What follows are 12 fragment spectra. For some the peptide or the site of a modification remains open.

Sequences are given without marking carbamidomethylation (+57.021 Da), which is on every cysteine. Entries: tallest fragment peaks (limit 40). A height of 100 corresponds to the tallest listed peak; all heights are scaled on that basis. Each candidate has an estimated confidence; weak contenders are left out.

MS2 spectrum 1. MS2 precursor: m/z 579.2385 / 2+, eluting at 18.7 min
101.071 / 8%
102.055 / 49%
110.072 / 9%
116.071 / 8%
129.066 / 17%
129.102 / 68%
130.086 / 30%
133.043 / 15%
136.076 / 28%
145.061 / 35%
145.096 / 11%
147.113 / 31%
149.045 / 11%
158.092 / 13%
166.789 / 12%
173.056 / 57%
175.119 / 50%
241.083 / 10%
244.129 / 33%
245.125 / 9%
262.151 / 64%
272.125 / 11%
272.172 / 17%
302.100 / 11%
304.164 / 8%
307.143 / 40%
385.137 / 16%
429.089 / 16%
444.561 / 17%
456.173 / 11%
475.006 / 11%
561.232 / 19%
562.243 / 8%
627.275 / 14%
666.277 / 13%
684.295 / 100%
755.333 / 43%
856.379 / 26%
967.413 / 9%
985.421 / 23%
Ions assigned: 175.119 [y1]; 262.151 [y2]; 627.275 [y5]; 684.295 [y6]; 755.333 [y7]; 856.379 [y8]; 985.421 [y9]; 173.056 [b1]; 302.100 [b2]; 158.092 [y1-NH3]; 245.125 [y2-NH3]; 967.413 [y9-H2O]; 385.137 [b3-H2O]; 456.173 [b4-H2O]; 145.061 [a1]; 101.071 [int. AG-CO]; 129.066 [int. AG]; 102.055 [imm E]; 136.076 [imm Y]
Peptide call: [Carbamyl]-EETAGSYDSR
P(correct): 0.99
Close rivals: -
Modified residues: carbamylation on the N-terminus; Theoretical neutral mass: 1156.4633 Da; Bond coverage: 7 of 9; Order not fixed by the main ion series: S6-D8

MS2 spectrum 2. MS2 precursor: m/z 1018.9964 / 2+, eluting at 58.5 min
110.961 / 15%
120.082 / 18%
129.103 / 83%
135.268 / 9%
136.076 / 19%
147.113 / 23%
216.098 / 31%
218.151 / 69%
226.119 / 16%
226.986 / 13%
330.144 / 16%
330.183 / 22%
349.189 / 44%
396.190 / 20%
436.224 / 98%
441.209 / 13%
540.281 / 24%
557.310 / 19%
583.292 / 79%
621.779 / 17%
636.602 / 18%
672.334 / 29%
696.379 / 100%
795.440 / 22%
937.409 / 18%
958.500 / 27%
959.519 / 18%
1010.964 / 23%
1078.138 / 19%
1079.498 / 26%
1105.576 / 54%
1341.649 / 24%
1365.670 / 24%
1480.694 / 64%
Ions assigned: 147.113 [y1]; 218.151 [y2]; 349.189 [y3]; 436.224 [y4]; 583.292 [y5]; 696.379 [y6]; 795.440 [y7]; 958.500 [y8]; 1105.576 [y9]; 1365.670 [y11]; 1480.694 [y12]; 557.310 [b5]; 672.334 [b6]; 1079.498 [b9]; 621.779 [b10++]; 129.103 [y1-H2O]; 226.119 [b2-NH3]; 441.209 [b4-NH3]; 540.281 [b5-NH3]; 216.098 [int. NT]; 330.144 [int. NTN]; 120.082 [imm F]; 136.076 [imm Y]
Peptide call: KNTNVDEMFYVLFSMAK
P(correct): 0.99
Close rivals: -
Modified residues: none; Theoretical neutral mass: 2035.9747 Da; Bond coverage: 11 of 16; Order not fixed by the main ion series: K1-V5, E7-M8

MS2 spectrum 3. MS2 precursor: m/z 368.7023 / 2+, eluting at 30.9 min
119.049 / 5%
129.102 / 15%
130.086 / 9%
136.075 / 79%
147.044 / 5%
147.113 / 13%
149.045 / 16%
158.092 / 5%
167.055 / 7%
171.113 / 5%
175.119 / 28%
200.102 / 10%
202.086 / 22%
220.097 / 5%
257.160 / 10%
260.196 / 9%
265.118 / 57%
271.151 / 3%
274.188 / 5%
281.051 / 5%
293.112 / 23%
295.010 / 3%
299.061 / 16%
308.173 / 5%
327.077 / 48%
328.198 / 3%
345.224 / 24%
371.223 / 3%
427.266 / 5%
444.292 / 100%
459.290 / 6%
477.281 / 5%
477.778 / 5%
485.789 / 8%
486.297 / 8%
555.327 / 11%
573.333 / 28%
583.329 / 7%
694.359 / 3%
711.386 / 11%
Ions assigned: 175.119 [y1]; 274.188 [y2]; 345.224 [y3]; 444.292 [y4]; 573.333 [y5]; 293.112 [b2]; 158.092 [y1-NH3]; 257.160 [y2-NH3]; 328.198 [y3-NH3]; 427.266 [y4-NH3]; 555.327 [y5-H2O]; 265.118 [a2]; 171.113 [int. VA]; 136.075 [imm Y]
Peptide call: YEVAVR
P(correct): 0.99
Close rivals: -
Modified residues: none; Theoretical neutral mass: 735.3915 Da; Bond coverage: 5 of 5; Order not fixed by the main ion series: none

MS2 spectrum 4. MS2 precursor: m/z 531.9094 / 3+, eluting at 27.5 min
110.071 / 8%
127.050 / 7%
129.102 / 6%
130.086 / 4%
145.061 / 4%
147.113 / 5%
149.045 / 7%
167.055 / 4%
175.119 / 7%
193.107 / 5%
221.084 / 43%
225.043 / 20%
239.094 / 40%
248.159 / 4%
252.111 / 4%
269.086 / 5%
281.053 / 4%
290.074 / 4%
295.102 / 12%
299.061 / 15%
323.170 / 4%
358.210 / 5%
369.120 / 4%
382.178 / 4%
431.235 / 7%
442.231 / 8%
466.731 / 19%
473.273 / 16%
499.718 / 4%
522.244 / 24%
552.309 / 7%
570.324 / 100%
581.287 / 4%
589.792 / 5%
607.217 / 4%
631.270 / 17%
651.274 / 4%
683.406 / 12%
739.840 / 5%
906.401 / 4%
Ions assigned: 147.113 [y1]; 248.159 [y2]; 473.273 [y4]; 570.324 [y5]; 683.406 [y6]; 589.792 [y10++]; 739.840 [y13++]; 129.102 [y1-H2O]; 130.086 [y1-NH3]; 358.210 [y3-H2O]; 552.309 [y5-H2O]; 581.287 [y10-NH3++]; 269.086 [b3-H2O]; 145.061 [a2]; 323.170 [int. PPQ]; 110.071 [imm H]
Peptide call: N[Deamidated]GNEEDNHLPPQTK
P(correct): 0.90
Close rivals: NGN[Deamidated]EEDNHLPPQTK (confidence 0.05)
The fragments leave the site open.
Modified residues: deamidation on N1; Theoretical neutral mass: 1592.7067 Da; Bond coverage: 7 of 13; Order not fixed by the main ion series: G2-E4, E5-H8, P11-Q12

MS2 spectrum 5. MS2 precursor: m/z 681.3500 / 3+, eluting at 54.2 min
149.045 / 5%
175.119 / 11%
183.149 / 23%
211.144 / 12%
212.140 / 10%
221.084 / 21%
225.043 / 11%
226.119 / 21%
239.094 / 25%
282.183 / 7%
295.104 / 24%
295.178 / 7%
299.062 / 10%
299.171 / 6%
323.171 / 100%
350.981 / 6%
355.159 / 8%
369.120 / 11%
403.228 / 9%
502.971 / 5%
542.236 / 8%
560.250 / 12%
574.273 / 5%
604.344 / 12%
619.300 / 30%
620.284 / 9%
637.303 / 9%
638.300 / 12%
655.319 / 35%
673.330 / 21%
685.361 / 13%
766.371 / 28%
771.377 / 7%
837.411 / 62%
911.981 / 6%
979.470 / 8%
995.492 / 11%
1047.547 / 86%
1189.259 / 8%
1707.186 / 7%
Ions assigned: 175.119 [y1]; 403.228 [y3]; 619.300 [y5]; 766.371 [y6]; 837.411 [y7]; 1047.547 [y9]; 685.361 [y12++]; 560.250 [b5]; 673.330 [b6]; 995.492 [b9]; 542.236 [b5-H2O]; 655.319 [b6-H2O]; 183.149 [int. LP-CO]; 211.144 [int. LP]; 226.119 [int. PQ]; 282.183 [int. ALP]; 299.171 [int. NAL]; 323.171 [int. PPQ]; 604.344 [int. PPQPLA]
Peptide call: TSWNALPPQPLAFSEVER
P(correct): 0.90
Close rivals: -
Modified residues: none; Theoretical neutral mass: 2041.0269 Da; Bond coverage: 8 of 17; Order not fixed by the main ion series: T1-A5, P7-Q9, P10-L11, S14-E15, V16-E17

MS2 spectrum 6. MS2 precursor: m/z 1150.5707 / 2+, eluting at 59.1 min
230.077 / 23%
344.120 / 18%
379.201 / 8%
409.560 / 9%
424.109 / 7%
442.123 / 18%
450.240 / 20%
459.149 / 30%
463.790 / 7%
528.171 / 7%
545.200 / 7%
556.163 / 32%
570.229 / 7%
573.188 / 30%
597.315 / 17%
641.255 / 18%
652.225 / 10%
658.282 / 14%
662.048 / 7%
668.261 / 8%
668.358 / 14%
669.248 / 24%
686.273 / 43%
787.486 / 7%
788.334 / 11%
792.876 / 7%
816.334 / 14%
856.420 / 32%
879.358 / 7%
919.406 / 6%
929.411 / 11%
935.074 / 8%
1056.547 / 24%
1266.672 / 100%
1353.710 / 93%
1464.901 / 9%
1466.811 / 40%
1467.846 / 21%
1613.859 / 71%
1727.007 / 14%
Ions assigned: 379.201 [y3]; 450.240 [y4]; 597.315 [y5]; 856.420 [y8]; 1056.547 [y10]; 1266.672 [y12]; 1353.710 [y13]; 1466.811 [y14]; 1613.859 [y15]; 230.077 [b2]; 344.120 [b3]; 459.149 [b4]; 573.188 [b5]; 686.273 [b6]; 668.358 [y13-H2O++]; 442.123 [b4-NH3]; 556.163 [b5-NH3]; 668.261 [b6-H2O]; 669.248 [b6-NH3]; 929.411 [b8-NH3]; 658.282 [a6]
Peptide call: NDNDNIFLSPLSISTAFAMTK isolated at M+1
P(correct): 0.90
Close rivals: -
Modified residues: none; Theoretical neutral mass: 2298.1202 Da; Bond coverage: 13 of 20; Order not fixed by the main ion series: N1-D2, P10-L11, S12-I13, S14-A16, M19-K21

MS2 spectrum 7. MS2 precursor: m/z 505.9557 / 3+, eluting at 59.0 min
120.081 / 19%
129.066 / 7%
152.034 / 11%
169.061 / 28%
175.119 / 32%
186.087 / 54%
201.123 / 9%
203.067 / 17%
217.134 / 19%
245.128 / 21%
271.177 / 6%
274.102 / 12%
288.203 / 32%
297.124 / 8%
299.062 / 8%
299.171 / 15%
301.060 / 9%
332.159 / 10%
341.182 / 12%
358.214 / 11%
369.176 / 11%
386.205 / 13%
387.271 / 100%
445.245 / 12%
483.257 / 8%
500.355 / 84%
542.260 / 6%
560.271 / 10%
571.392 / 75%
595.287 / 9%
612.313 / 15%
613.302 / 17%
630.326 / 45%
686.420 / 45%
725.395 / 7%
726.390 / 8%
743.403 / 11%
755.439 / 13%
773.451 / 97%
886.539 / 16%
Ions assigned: 175.119 [y1]; 288.203 [y2]; 387.271 [y3]; 500.355 [y4]; 571.392 [y5]; 686.420 [y6]; 773.451 [y7]; 886.539 [y8]; 186.087 [b2]; 299.171 [b3]; 386.205 [b4]; 483.257 [b5]; 630.326 [b6]; 743.403 [b7]; 755.439 [y7-H2O]; 169.061 [b2-NH3]; 369.176 [b4-NH3]; 612.313 [b6-H2O]; 613.302 [b6-NH3]; 725.395 [b7-H2O]; 271.177 [a3]; 201.123 [int. LS]; 203.067 [int. SD]; 217.134 [int. PF-CO]; 245.128 [int. PF]; 274.102 [int. SDA]; 332.159 [int. SPF]; 358.214 [int. PFI]; 445.245 [int. LSPF]; 560.271 [int. PFISD]; 120.081 [imm F]
Peptide call: GQLSPFISDALVLR
P(correct): 0.99
Close rivals: -
Modified residues: none; Theoretical neutral mass: 1514.8457 Da; Bond coverage: 12 of 13; Order not fixed by the main ion series: G1-Q2

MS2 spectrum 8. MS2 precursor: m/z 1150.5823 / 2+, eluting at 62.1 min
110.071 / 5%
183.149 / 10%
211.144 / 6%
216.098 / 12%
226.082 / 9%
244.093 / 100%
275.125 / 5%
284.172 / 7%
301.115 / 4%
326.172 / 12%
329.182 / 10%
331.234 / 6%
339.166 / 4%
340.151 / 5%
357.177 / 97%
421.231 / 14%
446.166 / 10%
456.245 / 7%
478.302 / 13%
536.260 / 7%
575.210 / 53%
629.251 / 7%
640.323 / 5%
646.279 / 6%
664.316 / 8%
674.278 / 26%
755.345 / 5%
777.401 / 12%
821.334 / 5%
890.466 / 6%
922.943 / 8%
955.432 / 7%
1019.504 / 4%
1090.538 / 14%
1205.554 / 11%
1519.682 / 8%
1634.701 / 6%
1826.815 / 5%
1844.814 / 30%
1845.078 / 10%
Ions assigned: 284.172 [y2]; 421.231 [y3]; 536.260 [y4]; 664.316 [y5]; 777.401 [y6]; 244.093 [b2]; 357.177 [b3]; 456.245 [b4]; 226.082 [b2-H2O]; 339.166 [b3-H2O]; 340.151 [b3-NH3]; 216.098 [a2]; 329.182 [a3]; 183.149 [int. PI-CO]; 211.144 [int. PI]; 275.125 [int. HH]; 326.172 [int. PID]; 110.071 [imm H]
Peptide call: NEIVPIDSNLDAEILQDHHK
P(correct): 0.90
Close rivals: -
Modified residues: none; Theoretical neutral mass: 2299.1444 Da; Bond coverage: 8 of 19; Order not fixed by the main ion series: N1-E2, P5-I14, H19-K20

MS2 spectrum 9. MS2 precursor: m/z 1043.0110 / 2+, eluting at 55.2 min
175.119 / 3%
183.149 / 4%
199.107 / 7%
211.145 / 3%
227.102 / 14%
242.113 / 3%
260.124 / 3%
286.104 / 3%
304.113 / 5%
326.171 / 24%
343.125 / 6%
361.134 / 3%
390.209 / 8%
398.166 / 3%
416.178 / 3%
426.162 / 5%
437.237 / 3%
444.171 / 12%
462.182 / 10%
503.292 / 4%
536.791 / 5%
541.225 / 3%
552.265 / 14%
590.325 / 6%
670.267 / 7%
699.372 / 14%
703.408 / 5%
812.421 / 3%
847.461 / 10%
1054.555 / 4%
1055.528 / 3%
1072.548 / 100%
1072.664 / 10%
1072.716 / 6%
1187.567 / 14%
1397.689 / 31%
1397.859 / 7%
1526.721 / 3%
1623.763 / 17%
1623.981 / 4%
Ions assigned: 175.119 [y1]; 390.209 [y3]; 503.292 [y4]; 590.325 [y5]; 703.408 [y6]; 847.461 [y8]; 536.791 [y10++]; 699.372 [y13++]; 812.421 [y15++]; 304.113 [b3]; 361.134 [b4]; 462.182 [b5]; 1054.555 [y10-H2O]; 286.104 [b3-H2O]; 343.125 [b4-H2O]; 444.171 [b5-H2O]; 541.225 [b6-H2O]; 670.267 [b7-H2O]; 242.113 [int. TGT-H2O]; 260.124 [int. TGT]; 326.171 [int. PLD]; 398.166 [int. DPQG]; 437.237 [int. PEPL]; 552.265 [int. PEPLD]
Peptide call: SDTGTPEPLDPQGSLSLSQR
P(correct): 0.99
Close rivals: -
Modified residues: none; Theoretical neutral mass: 2084.0022 Da; Bond coverage: 11 of 19; Order not fixed by the main ion series: S1-T3, P6-E7, P8-D10, P11-Q12, G13-S14, S18-Q19

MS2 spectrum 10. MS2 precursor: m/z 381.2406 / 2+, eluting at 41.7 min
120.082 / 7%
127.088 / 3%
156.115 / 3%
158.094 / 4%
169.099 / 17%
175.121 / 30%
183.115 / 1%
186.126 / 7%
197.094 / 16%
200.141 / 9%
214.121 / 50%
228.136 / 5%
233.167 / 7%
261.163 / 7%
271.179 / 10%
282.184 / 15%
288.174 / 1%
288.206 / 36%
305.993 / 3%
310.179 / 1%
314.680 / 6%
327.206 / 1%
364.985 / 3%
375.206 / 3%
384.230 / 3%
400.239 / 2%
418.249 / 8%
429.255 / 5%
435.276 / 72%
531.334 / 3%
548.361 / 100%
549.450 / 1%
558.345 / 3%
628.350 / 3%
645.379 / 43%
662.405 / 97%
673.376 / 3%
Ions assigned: 175.121 [y1]; 288.206 [y2]; 435.276 [y3]; 548.361 [y4]; 662.405 [y5]; 214.121 [b2]; 327.206 [b3]; 158.094 [y1-NH3]; 271.179 [y2-NH3]; 418.249 [y3-NH3]; 531.334 [y4-NH3]; 645.379 [y5-NH3]; 197.094 [b2-NH3]; 310.179 [b3-NH3]; 186.126 [a2]; 200.141 [int. NI-CO]; 228.136 [int. NI]; 233.167 [int. IF-CO]; 261.163 [int. IF]; 375.206 [int. NIF]; 120.082 [imm F]
Peptide call: VNIFLR
P(correct): 0.80
Close rivals: VNLFIR (confidence 0.20)
Mass alone cannot separate the I and L versions.

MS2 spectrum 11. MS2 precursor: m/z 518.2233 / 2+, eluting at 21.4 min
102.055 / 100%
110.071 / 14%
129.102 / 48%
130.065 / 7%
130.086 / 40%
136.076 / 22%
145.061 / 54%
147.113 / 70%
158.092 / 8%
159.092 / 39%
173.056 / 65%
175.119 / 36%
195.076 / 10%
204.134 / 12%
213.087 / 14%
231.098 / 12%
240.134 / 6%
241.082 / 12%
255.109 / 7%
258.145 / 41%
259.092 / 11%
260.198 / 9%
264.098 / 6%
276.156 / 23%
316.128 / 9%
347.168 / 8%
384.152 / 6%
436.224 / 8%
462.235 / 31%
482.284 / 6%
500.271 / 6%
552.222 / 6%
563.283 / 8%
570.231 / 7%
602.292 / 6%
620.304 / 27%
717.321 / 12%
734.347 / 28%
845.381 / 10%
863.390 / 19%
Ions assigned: 147.113 [y1]; 276.156 [y2]; 462.235 [y3]; 563.283 [y4]; 620.304 [y5]; 734.347 [y6]; 863.390 [y7]; 173.056 [b1]; 129.102 [y1-H2O]; 130.086 [y1-NH3]; 258.145 [y2-H2O]; 602.292 [y5-H2O]; 717.321 [y6-NH3]; 845.381 [y7-H2O]; 145.061 [a1]; 316.128 [int. WE]; 102.055 [imm E]; 159.092 [imm W]
Peptide call: [Carbamyl]-EENGTWEK
P(correct): 0.99
Close rivals: -
Modified residues: carbamylation on the N-terminus; Theoretical neutral mass: 1034.4305 Da; Bond coverage: 7 of 7; Order not fixed by the main ion series: none

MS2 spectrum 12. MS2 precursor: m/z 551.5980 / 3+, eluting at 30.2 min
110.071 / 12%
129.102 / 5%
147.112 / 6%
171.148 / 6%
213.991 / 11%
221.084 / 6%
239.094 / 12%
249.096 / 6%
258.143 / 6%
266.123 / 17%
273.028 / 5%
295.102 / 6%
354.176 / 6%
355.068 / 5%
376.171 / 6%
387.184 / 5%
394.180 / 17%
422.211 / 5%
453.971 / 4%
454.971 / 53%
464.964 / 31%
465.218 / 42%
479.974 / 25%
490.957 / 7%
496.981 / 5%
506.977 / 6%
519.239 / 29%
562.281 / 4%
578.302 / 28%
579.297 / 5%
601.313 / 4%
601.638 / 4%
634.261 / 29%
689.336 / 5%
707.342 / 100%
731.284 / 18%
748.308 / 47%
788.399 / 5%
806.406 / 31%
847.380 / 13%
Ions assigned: 147.112 [y1]; 519.239 [y4]; 634.261 [y5]; 748.308 [y6]; 847.380 [y7]; 266.123 [b2]; 394.180 [b3]; 465.218 [b4]; 578.302 [b5]; 707.342 [b6]; 354.176 [b6++]; 806.406 [b7]; 129.102 [y1-H2O]; 258.143 [y2-H2O]; 387.184 [y3-H2O]; 731.284 [y6-NH3]; 249.096 [b2-NH3]; 376.171 [b3-H2O]; 788.399 [b7-H2O]; 110.071 [imm H]
Peptide call: HQQALEVVNN[Deamidated]NEEK
P(correct): 0.90
Close rivals: HQQALEVVNNN[Deamidated]EEK (confidence 0.05)
The fragments leave the site open.
Modified residues: deamidation on N10; Theoretical neutral mass: 1651.7802 Da; Bond coverage: 10 of 13; Order not fixed by the main ion series: H1-Q2, N11-E13

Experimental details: The sample comes from Homo sapiens. The protease used was trypsin. The spectra were recorded with HCD fragmentation.